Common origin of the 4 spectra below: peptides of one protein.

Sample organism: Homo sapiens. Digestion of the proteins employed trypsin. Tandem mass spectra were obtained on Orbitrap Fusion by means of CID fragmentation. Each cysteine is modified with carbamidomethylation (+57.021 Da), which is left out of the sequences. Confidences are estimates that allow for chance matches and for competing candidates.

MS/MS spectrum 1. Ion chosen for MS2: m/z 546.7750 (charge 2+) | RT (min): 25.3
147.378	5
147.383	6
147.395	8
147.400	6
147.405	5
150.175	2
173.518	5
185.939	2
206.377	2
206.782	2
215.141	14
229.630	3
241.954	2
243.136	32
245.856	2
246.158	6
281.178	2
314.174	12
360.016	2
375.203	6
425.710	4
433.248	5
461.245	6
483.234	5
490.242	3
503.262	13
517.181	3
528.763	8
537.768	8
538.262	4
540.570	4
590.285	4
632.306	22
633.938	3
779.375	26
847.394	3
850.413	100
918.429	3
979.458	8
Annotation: 215.141 (a2); 243.136 (b2); 246.158 (y2); 314.174 (b3); 375.203 (y3); 425.710 (y7^2); 433.248 (a4); 461.245 (b4); 503.262 (y4); 537.768 (p-H2O^2); 538.262 (p-NH3^2); 590.285 (b5); 632.306 (y5); 779.375 (y6); 847.394 (b7); 850.413 (y7); 918.429 (b8); 979.458 (y8)
Best candidate: IEAFEQEAR
Estimated confidence: very strong, 99%
Competing matches: none

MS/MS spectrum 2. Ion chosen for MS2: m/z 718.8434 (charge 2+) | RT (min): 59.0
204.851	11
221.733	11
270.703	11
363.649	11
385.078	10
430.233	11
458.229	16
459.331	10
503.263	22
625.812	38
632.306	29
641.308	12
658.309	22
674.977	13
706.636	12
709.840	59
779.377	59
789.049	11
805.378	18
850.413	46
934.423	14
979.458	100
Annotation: 430.233 (a5); 458.229 (b5); 503.263 (y4); 625.812 (y11^2); 632.306 (y5); 658.309 (b7); 709.840 (p-H2O^2); 779.377 (y6); 805.378 (b8); 850.413 (y7); 934.423 (b9); 979.458 (y8)
Best candidate: GETGIEAFEQEAR
Estimated confidence: very strong, 99%
Competing matches: none

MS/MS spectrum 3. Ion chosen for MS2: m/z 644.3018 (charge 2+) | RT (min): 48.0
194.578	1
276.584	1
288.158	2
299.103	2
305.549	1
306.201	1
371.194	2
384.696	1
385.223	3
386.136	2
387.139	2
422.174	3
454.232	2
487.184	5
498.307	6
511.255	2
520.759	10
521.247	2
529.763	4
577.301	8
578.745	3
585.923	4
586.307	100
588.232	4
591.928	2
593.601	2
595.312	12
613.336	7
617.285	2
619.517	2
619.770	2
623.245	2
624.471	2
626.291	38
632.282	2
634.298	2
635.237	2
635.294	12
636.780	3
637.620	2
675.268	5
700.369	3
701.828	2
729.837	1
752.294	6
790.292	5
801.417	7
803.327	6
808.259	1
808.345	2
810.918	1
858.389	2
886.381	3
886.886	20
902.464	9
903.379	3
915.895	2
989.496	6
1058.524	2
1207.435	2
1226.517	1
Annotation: 288.158 (y3-H3PO4); 299.103 (y2); 385.223 (b3); 386.136 (y3); 487.184 (y4); 498.307 (b4); 529.763 (b10-H3PO4^2); 588.232 (y5); 595.312 (p-H3PO4^2); 613.336 (b5); 635.294 (p-H2O^2); 675.268 (y6); 700.369 (b6); 790.292 (y7); 801.417 (b7); 902.464 (b8); 903.379 (y8); 989.496 (b9); 1058.524 (b10-H3PO4)
Best candidate: REVLDSTTSS(ph)L
Estimated confidence: very strong, 98%
Competing matches: none

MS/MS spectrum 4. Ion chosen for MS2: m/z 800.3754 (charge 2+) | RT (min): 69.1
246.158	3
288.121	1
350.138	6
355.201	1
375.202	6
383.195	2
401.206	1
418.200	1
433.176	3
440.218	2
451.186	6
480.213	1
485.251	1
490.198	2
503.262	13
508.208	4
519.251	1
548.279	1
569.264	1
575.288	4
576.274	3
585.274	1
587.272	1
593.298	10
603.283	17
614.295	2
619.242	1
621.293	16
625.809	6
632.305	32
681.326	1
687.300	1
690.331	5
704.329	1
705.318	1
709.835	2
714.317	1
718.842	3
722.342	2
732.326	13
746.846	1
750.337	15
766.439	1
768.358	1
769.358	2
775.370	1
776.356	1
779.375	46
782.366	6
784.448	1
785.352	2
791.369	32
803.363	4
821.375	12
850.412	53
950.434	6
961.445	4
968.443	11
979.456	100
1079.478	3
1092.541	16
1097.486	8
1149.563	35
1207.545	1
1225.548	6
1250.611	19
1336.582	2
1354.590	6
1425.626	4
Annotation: 246.158 (y2); 288.121 (int. GET); 350.138 (b3); 375.202 (y3); 401.206 (int. ETGI); 433.176 (b4-H2O); 451.186 (b4); 480.213 (a5); 485.251 (y4-H2O); 490.198 (b5-H2O); 503.262 (y4); 508.208 (b5); 575.288 (y10^2); 593.298 (a6); 603.283 (b6-H2O); 614.295 (y5-H2O); 621.293 (b6); 625.809 (y11^2); 632.305 (y5); 681.326 (y12-H2O^2); 690.331 (y12^2); 709.835 (y13-H2O^2); 718.842 (y13^2); 722.342 (a7); 732.326 (b7-H2O); 750.337 (b7); 779.375 (y6); 791.369 (p-H2O^2); 803.363 (b8-H2O); 821.375 (b8); 850.412 (y7); 950.434 (b9-H2O); 961.445 (y8-H2O); 968.443 (b9); 979.456 (y8); 1079.478 (b10-H2O); 1092.541 (y9); 1097.486 (b10); 1149.563 (y10); 1207.545 (b11-H2O); 1225.548 (b11); 1250.611 (y11); 1336.582 (b12-H2O); 1354.590 (b12); 1425.626 (b13)
Best candidate: YGETGIEAFEQEAR
Estimated confidence: very strong, 99%
Competing matches: none

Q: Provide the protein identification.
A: Metabotropic glutamate receptor 3 (GRM3, Q14832).

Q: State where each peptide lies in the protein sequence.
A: YGETGIEAFEQEAR (222-235), GETGIEAFEQEAR (223-235), IEAFEQEAR (227-235), REVLDSTTSSL (869-879).

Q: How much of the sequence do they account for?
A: Of the 879 residues in the protein, the peptides cover 25, or 3%.